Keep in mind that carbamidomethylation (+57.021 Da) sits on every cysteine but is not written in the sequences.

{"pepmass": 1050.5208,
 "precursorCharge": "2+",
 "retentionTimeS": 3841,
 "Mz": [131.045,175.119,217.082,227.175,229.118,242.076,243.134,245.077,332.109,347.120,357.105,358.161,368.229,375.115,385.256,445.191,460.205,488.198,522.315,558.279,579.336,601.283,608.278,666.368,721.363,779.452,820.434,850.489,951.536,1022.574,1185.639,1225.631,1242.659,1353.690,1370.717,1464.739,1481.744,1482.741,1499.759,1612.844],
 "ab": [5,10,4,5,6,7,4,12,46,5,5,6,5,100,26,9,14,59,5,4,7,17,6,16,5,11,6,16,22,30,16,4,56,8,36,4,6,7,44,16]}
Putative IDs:
1) (carb)-SEDLLEQGYATALSGHPLR, 99%
Modified residues: carbamylation on the N-terminus | Precursor mass error: -0.6 ppm | Matched intensity: 88% | Backbone bonds with an ion: 16 of 18 | Protein's organism: Homo sapiens
Marked peaks:
| m/z | ion |
|---|---|
| 131.045 | b1 |
| 175.119 | y1 |
| 217.082 | int. ED-CO |
| 227.175 | int. LL |
| 229.118 | int. DL |
| 242.076 | b2-H2O |
| 243.134 | int. LE |
| 245.077 | int. ED |
| 347.120 | a3 |
| 357.105 | b3-H2O |
| 358.161 | int. EDL |
| 368.229 | y3-NH3 |
| 375.115 | b3 |
| 385.256 | y3 |
| 460.205 | a4 |
| 488.198 | b4 |
| 522.315 | y4 |
| 579.336 | y5 |
| 601.283 | b5 |
| 666.368 | y6 |
| 779.452 | y7 |
| 850.489 | y8 |
| 951.536 | y9 |
| 1022.574 | y10 |
| 1185.639 | y11 |
| 1225.631 | y12-NH3 |
| 1242.659 | y12 |
| 1353.690 | y13-NH3 |
| 1370.717 | y13 |
| 1481.744 | y14-H2O |
| 1482.741 | y14-NH3 |
| 1499.759 | y14 |
| 1612.844 | y15 |

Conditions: Biological source: Homo sapiens. Recorded for this sample: clinical group: histologically normal; time: adult; material: monocytes; extract: basic reversed-phase peptide fractionation; method: basic reversed-phase fractionation, LTQ Orbitrap Elite; fraction: 14. Peptides were produced with trypsin as the protease. The fragmentation method was HCD.